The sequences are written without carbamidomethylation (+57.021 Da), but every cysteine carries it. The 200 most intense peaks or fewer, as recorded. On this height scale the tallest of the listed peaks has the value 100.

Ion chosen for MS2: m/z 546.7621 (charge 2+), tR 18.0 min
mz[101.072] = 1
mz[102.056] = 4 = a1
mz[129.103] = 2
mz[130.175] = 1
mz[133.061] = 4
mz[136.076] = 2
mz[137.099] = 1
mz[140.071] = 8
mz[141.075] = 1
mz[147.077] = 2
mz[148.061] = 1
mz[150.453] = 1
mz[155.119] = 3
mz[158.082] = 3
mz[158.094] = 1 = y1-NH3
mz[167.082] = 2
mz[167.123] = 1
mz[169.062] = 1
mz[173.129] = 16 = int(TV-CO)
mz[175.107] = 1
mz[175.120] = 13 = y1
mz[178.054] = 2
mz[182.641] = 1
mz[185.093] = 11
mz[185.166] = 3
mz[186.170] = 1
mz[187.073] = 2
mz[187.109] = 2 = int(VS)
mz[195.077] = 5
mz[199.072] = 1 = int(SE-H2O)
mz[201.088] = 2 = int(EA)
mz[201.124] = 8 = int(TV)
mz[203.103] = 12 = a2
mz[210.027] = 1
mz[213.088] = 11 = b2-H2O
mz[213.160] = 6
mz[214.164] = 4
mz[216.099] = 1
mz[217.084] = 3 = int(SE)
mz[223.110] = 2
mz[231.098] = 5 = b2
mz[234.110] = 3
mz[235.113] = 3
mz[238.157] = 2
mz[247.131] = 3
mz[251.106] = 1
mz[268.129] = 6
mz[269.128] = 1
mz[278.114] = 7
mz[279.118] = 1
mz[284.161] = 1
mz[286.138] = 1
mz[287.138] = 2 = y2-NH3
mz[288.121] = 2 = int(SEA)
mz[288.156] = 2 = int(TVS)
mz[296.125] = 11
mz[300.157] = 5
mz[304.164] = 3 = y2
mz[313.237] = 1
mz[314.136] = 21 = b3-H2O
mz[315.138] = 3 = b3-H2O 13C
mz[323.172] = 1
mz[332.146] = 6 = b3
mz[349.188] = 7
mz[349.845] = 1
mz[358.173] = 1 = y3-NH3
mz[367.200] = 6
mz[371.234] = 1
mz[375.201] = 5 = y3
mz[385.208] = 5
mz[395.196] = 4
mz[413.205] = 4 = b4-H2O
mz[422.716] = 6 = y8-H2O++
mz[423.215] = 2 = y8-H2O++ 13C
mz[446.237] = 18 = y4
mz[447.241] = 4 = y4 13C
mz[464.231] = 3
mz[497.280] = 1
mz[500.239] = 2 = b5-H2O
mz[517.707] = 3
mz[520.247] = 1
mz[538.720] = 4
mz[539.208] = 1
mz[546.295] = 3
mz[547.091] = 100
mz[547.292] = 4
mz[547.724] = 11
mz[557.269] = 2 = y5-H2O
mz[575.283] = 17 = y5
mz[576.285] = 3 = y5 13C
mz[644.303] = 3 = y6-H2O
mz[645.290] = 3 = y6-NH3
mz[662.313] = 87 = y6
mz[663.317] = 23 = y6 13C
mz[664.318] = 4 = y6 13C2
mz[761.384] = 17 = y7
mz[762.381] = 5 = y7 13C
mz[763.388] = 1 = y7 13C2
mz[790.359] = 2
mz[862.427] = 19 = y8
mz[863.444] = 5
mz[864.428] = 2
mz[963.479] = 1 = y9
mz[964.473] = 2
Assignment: ETTVSEAAER
Match confidence: 0.99
Theoretical neutral mass: 1091.5095 Da
Precursor mass error: +0.2 ppm
Cleavages seen: 9 of 9
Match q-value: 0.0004
Protein: Kinesin motor domain-containing protein (AXG93_4413s1040, A0A176W369)
Taxon: Marchantia polymorpha
Precursor neutral mass: 1091.510 Da
Stretches of unproven order: none

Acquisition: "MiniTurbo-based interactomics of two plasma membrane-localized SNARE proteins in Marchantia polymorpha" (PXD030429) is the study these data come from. Sample origin: Marchantia polymorpha. Proteins were cut into peptides with trypsin. Fragmentation was carried out by HCD, with Q Exactive as the instrument.